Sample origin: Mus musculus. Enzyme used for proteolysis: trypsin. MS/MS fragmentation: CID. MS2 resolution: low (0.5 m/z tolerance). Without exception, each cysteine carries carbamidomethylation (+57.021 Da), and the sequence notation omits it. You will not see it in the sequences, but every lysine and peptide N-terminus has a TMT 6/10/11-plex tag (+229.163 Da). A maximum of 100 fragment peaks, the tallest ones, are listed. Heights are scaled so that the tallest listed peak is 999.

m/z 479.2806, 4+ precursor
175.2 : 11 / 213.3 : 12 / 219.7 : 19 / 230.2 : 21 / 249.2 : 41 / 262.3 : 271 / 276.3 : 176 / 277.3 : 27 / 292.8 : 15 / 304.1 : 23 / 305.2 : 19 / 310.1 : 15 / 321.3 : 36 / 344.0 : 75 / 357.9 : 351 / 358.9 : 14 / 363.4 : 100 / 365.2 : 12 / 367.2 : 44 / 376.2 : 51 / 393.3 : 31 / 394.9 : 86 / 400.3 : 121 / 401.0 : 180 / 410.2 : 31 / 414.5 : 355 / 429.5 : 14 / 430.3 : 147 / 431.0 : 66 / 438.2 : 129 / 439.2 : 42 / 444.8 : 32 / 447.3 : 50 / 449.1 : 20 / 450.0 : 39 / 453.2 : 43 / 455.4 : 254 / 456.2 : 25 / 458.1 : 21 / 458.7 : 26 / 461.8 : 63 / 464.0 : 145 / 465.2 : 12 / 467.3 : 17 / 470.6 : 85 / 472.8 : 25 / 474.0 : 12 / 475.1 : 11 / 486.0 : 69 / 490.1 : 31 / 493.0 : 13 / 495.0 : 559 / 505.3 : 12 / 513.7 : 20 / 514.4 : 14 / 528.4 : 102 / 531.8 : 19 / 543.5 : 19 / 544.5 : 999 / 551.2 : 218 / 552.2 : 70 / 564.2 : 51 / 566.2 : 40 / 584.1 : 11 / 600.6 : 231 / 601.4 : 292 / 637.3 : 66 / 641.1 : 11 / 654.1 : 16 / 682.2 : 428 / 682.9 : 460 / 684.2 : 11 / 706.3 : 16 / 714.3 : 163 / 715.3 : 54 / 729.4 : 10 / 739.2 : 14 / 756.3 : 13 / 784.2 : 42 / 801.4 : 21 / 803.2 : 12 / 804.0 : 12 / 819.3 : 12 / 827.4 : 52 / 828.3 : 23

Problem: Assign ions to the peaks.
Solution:
* 276.3 = b3++
* 357.9 = b4++
* 363.4 = y8+++
* 367.2 = b1
* 376.2 = y1
* 394.9 = y5++ or y9-H2O+++
* 401.0 = y9+++
* 410.2 = a2
* 414.5 = b5++
* 430.3 = y6++ or y2-NH3
* 438.2 = b2
* 439.2 = b2 M+1
* 447.3 = y2
* 464.0 = b6++
* 495.0 = y7++
* 528.4 = b7++
* 544.5 = y8++
* 551.2 = b3
* 552.2 = b3 M+1
* 600.6 = y9++
* 637.3 = b9++
* 682.2 = y10++
* 714.3 = b4
* 715.3 = b4 M+1
* 827.4 = b5
* 828.3 = b5 M+1

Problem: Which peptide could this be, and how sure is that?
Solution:
  HAIYIVEAFGHAK, high

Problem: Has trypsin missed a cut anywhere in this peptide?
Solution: There are none.

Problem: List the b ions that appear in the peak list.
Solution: b1, b2, b3, b4, b5, b6, b7 and b9.

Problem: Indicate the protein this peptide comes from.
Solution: Unconventional myosin-XVI (Myo16, Q5DU14), residues 530 to 542.

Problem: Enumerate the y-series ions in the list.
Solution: y1, y2, y7, y8, y9 and y10.